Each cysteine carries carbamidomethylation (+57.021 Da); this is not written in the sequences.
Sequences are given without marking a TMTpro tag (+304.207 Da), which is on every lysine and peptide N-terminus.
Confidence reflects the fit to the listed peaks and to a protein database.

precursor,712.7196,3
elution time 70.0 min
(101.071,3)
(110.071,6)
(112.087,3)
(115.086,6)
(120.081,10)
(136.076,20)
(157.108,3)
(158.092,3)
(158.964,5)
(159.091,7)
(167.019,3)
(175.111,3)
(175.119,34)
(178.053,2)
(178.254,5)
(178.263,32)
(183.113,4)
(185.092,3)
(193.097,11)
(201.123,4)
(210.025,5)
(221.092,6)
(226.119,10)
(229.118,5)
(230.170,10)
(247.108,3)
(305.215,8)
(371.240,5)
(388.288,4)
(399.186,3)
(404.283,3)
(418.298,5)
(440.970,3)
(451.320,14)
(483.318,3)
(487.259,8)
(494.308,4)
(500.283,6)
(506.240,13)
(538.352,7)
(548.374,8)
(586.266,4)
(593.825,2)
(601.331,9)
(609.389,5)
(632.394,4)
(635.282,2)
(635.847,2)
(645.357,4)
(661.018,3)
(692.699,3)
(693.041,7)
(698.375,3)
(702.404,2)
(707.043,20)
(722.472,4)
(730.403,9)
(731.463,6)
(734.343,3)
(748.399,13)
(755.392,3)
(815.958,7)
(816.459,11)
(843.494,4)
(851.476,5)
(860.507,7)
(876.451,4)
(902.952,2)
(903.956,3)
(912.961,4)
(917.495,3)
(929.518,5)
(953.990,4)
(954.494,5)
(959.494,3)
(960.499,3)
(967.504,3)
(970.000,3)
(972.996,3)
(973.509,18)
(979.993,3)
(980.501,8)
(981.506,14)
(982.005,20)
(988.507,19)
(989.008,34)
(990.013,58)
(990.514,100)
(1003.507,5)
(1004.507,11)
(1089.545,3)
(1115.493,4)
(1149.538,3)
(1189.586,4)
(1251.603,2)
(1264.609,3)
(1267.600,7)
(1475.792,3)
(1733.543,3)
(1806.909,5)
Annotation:
- imm(R-NH3), 112.087
- y1-H2O, 157.108
- y1-NH3, 158.092
- y1, 175.119
- whole tag, 305.215
- b1, 404.283
- b3++, 494.308
- y4, 506.240
- y5, 635.282
- b6++, 645.357
- precursor-NH3+++, 707.043
- y6, 734.343
- b9++, 815.958
- b9++ isotope, 816.459
- b10++, 851.476
- b12-NH3++, 972.996
- y10, 1149.538
Best match: VKEGMNIVEAMER with a sodium ion in place of a proton (+21.982 Da); the site is not settled
How sure: low
Alternatives: none
Measured neutral mass: 2135.137 Da

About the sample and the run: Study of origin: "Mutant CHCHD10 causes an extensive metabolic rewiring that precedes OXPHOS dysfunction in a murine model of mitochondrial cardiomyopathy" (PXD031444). Material from Mus musculus was analysed. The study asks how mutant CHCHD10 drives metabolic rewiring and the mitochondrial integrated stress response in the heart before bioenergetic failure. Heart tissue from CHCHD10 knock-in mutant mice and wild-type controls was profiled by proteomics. Sample conditions: material: heart. The proteins underwent trypsin digestion. Instrument: Orbitrap Fusion Lumos (fragmentation by HCD).